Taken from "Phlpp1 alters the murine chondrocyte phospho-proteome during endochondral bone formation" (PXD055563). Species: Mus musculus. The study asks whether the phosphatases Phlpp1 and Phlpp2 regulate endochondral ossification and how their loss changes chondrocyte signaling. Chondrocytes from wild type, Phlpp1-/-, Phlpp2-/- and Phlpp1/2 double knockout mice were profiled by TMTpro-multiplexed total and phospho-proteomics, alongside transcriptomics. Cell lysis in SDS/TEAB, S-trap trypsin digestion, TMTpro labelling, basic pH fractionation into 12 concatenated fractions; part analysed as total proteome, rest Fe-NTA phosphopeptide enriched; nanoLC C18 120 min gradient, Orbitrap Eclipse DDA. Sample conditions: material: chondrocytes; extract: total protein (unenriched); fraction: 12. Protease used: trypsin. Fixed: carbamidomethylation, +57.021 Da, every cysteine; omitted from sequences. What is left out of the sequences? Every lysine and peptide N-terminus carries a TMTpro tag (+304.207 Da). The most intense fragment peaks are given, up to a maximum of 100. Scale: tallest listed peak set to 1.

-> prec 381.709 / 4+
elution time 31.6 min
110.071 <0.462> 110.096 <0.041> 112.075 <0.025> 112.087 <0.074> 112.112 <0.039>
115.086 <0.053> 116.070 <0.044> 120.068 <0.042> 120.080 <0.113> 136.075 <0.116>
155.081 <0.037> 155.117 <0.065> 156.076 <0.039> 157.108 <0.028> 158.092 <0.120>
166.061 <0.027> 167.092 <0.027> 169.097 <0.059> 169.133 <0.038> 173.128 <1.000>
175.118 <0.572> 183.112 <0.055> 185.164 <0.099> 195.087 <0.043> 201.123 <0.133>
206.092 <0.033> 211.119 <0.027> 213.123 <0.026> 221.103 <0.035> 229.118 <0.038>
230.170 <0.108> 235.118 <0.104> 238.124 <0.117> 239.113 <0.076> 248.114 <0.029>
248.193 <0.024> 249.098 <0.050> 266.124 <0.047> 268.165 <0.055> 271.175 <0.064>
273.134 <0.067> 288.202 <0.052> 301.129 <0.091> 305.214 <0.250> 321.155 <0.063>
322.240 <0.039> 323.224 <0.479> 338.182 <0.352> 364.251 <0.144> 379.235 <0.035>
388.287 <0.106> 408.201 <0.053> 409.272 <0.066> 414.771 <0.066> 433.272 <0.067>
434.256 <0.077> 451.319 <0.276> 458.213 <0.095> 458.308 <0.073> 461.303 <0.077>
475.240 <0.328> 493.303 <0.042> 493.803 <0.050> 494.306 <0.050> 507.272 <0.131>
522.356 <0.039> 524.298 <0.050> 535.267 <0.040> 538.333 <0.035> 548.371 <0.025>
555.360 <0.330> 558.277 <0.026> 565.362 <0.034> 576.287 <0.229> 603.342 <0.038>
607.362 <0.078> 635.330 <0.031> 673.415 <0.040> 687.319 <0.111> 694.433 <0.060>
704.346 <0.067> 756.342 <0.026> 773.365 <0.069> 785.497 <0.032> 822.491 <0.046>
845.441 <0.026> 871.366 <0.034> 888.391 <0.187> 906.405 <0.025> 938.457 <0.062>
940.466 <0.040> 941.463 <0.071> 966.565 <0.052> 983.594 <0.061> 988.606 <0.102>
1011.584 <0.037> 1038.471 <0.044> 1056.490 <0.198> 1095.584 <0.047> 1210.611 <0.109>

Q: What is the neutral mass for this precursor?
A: The expression (m/z − 1.00728) × 4 evaluates to 1522.807 Da.

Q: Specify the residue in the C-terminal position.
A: That is arginine (R).

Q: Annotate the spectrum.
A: 110.071 -> imm(H), 112.087 -> imm(R-NH3), 136.075 -> imm(Y), 157.108 -> y1-H2O+, 158.092 -> y1-NH3+, 175.118 -> y1+, 238.124 -> y3++, 305.214 -> intact tag, 321.155 -> y2-NH3+, 338.182 -> y2+, 458.213 -> y3-NH3+, 475.240 -> y3+, 558.277 -> y4-H2O+, 576.287 -> y4+, 687.319 -> y5-NH3+, 704.346 -> y5+, 773.365 -> y6-H2O+, 888.391 -> y7-H2O+, 906.405 -> y7+

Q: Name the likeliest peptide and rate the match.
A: TVIDSQTHYR (very strong)

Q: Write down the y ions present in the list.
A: y1, y2, y3, y4, y5 and y7.

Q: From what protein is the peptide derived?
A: Transmembrane emp24 domain-containing protein 3 (Tmed3, Q78IS1), residues 157 to 166.